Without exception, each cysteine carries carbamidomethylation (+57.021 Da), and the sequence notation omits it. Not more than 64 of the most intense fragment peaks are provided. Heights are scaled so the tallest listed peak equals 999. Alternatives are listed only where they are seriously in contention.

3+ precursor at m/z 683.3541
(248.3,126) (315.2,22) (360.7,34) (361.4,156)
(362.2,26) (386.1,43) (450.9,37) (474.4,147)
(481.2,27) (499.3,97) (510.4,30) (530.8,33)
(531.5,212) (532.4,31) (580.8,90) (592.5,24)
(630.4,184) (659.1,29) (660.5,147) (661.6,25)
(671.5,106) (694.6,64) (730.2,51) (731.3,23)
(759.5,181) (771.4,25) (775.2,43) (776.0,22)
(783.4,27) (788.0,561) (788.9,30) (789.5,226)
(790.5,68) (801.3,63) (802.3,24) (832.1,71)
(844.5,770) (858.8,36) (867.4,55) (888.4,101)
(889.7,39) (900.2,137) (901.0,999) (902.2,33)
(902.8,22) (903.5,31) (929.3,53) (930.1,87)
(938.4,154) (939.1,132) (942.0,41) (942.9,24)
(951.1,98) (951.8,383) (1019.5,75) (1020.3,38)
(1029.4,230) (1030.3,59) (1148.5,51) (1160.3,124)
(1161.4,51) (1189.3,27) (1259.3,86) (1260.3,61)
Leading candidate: TAAAAICAAVEMVEEGLITK (99%)
Modified residues: only the fixed ones
Chemical formula: C87H150N22O30S2
Precursor mass error: +3.7 ppm
Explained intensity: 78%
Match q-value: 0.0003
Residues the ladder does not order: T1-A2, C7-A9
Interpreted peaks: 248.3 [y2], 315.2 [b4], 361.4 [y3], 362.2 [y3+i], 386.1 [b5], 450.9 [b10^2], 474.4 [y4], 499.3 [b6], 510.4 [y9^2], 531.5 [y5], 532.4 [y5+i], 580.8 [b12^2], 630.4 [b13^2], 660.5 [y6], 661.6 [y6+i], 759.5 [b15^2], 771.4 [y7-18], 783.4 [b9-18], 788.0 [b16^2], 789.5 [y7], 790.5 [y7+i], 801.3 [b9], 802.3 [b9+i], 832.1 [y15^2], 844.5 [b17^2], 867.4 [y16^2], 888.4 [y8], 901.0 [b18^2], 938.4 [y18^2], 951.8 [b19^2], 1019.5 [y9], 1020.3 [y9+i], 1029.4 [b11], 1030.3 [b11+i], 1148.5 [y10]

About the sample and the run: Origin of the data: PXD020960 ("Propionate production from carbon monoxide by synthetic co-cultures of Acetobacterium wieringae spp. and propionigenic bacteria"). Organisms in this study: Acetobacterium wieringae and Anaerotignum neopropionicum DSM 3847. Experimental condition: strain: Acetobacterium wieringae strain JM + Anaerotignum neopropionicum DSM 3847; material: cell pellet; treatment: carbon monoxide with 20 mM acetate; medium: basal medium with 1 mM formate, 0.1 g/L yeast extract, 20 mM acetate, CO/N2/CO2 (50:30:20) headspace; time: day 4; extract: SDS lysate, in-gel trypsin digest; fraction: gel slice 1. Cleavage enzyme: trypsin. Instrument: LTQ Orbitrap (fragmentation by CID). The fragment scans are low resolution (about ±0.5 m/z).